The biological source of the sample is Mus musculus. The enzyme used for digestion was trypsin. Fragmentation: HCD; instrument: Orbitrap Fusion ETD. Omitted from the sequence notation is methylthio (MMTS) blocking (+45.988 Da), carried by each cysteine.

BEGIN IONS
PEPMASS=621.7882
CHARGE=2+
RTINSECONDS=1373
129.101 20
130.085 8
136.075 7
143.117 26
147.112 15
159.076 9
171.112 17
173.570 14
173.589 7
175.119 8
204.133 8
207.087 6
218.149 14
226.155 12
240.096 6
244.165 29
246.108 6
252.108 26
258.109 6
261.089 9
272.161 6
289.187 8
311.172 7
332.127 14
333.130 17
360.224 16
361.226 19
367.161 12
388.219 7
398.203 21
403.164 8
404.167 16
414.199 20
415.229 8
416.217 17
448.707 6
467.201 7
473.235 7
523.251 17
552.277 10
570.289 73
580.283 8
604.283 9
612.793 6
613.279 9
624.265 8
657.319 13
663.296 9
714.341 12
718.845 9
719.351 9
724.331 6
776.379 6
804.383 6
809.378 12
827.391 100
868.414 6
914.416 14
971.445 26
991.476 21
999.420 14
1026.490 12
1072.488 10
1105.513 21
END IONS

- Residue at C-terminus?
  It is lysine (K).

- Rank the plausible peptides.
  HNSQLCVGNPK
ID confidence: high

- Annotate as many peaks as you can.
  244.165 y2 | 252.108 b2 | 398.203 y4-NH3 | 991.476 y9 | 1105.513 y10 | 129.101 y1-H2O | 147.112 y1 | 999.420 b9 | 226.155 y2-H2O | 663.296 y6 | 613.279 precursor-NH3 2+ | 130.085 y1-NH3 | 415.229 y4 | 580.283 b5 | 467.201 b4 | 776.379 y7

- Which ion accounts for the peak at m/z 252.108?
  The ion b2 accounts for m/z 252.108: the first 2 residues (HN), charge 1+.

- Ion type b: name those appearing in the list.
  b2, b4, b5 and b9.